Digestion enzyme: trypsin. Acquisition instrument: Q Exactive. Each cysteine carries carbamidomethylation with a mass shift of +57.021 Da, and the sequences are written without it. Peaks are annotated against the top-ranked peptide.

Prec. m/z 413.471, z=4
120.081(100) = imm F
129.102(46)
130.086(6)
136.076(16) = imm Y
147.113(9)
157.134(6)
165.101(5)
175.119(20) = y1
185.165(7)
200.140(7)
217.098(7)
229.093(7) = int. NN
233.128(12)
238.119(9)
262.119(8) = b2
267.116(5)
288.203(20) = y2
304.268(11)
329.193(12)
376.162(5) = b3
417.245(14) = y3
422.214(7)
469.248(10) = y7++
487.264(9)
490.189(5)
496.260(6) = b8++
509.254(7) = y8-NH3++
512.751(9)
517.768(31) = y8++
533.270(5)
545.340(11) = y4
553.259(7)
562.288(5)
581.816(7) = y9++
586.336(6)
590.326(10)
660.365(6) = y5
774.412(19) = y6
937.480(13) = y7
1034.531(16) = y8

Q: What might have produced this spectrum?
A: FNNLKPYNDKELR (confidence 99%)

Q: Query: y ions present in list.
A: y1, y2, y3, y4, y5, y6, y7, y8 and y9.

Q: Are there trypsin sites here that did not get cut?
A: No cut occurred after K10, so the count is 1.